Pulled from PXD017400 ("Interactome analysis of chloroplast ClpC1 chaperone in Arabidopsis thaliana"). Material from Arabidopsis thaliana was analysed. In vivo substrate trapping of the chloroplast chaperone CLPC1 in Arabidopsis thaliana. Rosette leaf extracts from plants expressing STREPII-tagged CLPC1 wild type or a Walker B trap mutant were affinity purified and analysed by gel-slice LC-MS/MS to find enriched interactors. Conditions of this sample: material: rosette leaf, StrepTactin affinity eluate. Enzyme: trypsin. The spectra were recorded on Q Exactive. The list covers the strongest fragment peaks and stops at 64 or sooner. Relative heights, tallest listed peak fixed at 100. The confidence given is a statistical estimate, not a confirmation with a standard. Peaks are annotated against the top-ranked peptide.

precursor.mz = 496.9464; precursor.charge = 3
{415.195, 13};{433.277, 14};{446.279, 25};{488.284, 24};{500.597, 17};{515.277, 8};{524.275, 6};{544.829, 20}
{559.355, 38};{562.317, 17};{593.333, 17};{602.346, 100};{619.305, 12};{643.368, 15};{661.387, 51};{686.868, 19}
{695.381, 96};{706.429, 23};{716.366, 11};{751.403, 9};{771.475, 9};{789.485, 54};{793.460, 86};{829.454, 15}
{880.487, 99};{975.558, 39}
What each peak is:
y4: 433.277
y5: 562.317
y6: 661.387
y7: 789.485
y8: 975.558
y8++: 488.284
y9++: 544.829
y10++: 602.346
y11++: 695.381
y6-H2O: 643.368
y7-H2O: 771.475
y10-H2O++: 593.333
y11-NH3++: 686.868
int WDL: 415.195
Possible identities: {"VWDLWKVEGTKK": 0.99}
Elemental formula: C71H109N17O18
Intensity explained: 58%
Backbone bonds with an ion: 8 of 11
Observed mass: 1487.817 Da
Residues whose order the peaks leave open: G9-K12